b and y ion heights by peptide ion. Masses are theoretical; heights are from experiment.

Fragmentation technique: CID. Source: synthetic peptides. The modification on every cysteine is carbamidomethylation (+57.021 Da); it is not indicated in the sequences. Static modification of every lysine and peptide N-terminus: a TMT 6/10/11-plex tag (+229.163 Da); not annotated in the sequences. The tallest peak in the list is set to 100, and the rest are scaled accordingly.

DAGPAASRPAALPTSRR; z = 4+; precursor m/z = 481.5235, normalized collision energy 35
175.119 11 y(1)
209.630 1 y(3)^2+
291.175 1 y(8)^3+
308.680 53 y(5)^2+
323.526 4 y(9)^3+
331.220 1 y(2)
345.197 9 b(1)
365.222 4 y(6)^2+
400.741 4 y(7)^2+
416.234 4 b(2)
418.252 9 y(3)
428.249 1 y(12)^3+
436.259 1 y(8)^2+
473.256 31 b(3)
484.785 5 y(9)^2+
503.287 6 y(15)^3+
519.300 11 y(4)
526.788 36 b(9)^2+
562.307 7 b(10)^2+
562.836 4 y(10)^2+
570.308 2 b(4)
583.658 70 b(16)^3+
597.825 100 b(11)^2+
606.352 3 y(11)^2+
616.353 23 y(5)
641.346 19 b(5)
654.367 75 b(12)^2+
677.389 2 y(13)^2+
702.893 1 b(13)^2+
712.383 9 b(6)
725.916 2 y(14)^2+
753.417 2 b(14)^2+
754.426 2 y(15)^2+
789.945 1 y(16)^2+
796.933 1 b(15)^2+
799.415 3 b(7)

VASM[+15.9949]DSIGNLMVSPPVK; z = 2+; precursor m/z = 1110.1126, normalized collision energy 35
329.239 2 b(1)
376.276 15 y(1)
400.276 3 b(2)
475.344 3 y(2)
487.308 3 b(3)
572.397 14 y(3)
634.343 1 b(4)
669.450 100 y(4)
692.415 1 y(11)^2+
749.370 12 b(5)
756.482 48 y(5)
836.402 5 b(6)
855.550 13 y(6)
945.997 2 y(16)^2+
949.486 8 b(7)
986.591 13 y(7)
1006.508 3 b(8)
1099.675 2 y(8)
1120.551 4 b(9)
1213.718 3 y(9)
1233.635 9 b(10)
1270.739 15 y(10)
1364.675 13 b(11)
1383.823 3 y(11)
1463.744 20 b(12)
1470.855 18 y(12)
1550.776 31 b(13)
1585.882 2 y(13)
1647.828 1 b(14)
1819.949 1 y(15)
1843.949 4 b(16)
1890.987 2 y(16)

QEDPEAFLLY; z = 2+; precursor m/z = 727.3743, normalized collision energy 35
295.165 43 y(2)
408.249 14 y(3)
699.351 14 b(4)
899.431 43 b(6)
1046.499 100 b(7)
1159.583 100 b(8)

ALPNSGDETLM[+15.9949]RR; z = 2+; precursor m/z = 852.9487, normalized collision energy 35
414.291 2 b(2)
646.307 1 y(11)^2+
692.387 1 y(5)
765.893 2 b(12)^2+
821.430 100 y(6)
884.468 14 b(7)
1013.510 2 b(8)
1530.778 3 b(12)

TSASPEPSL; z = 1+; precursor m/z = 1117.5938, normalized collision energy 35
316.187 1 y(3)
331.218 2 b(1)
418.250 9 b(2)
489.287 20 b(3)
542.282 4 y(5)
576.319 57 b(4)
629.314 3 y(6)
673.372 2 b(5)
787.383 1 y(8)
802.414 100 b(6)
899.467 3 b(7)
986.499 16 b(8)

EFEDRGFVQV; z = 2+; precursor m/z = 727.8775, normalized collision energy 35
246.145 2 y(2)
345.213 1 y(3)
359.213 10 b(1)
453.730 8 b(5)^2+
482.240 3 b(6)^2+
492.282 1 y(4)
506.281 6 b(2)
555.775 6 b(7)^2+
605.309 19 b(8)^2+
635.324 26 b(3)
669.338 100 b(9)^2+
705.404 49 y(6)
750.351 42 b(4)
820.431 26 y(7)
906.452 4 b(5)
949.474 5 y(8)
963.473 1 b(6)
1096.542 17 y(9)
1110.542 4 b(7)
1209.610 8 b(8)

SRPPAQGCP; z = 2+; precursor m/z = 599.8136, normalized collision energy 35
276.101 4 y(2)
317.202 2 b(1)
369.727 5 b(5)^2+
433.756 12 b(6)^2+
441.716 2 y(8)^2+
462.267 11 b(7)^2+
473.303 17 b(2)
532.218 3 y(5)
542.282 100 b(8)^2+
570.356 4 b(3)
629.271 3 y(6)
726.324 22 y(7)
738.446 7 b(5)
866.505 7 b(6)
882.425 3 y(8)
923.526 6 b(7)
1083.557 3 b(8)

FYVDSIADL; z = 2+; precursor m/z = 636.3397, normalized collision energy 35
247.129 39 y(2)
318.166 33 y(3)
377.239 9 b(1)
431.250 18 y(4)
518.282 18 y(5)
540.302 58 b(2)
732.377 6 y(7)
754.397 18 b(4)
841.429 39 b(5)
895.441 3 y(8)
954.513 97 b(6)
1025.551 100 b(7)
1140.578 52 b(8)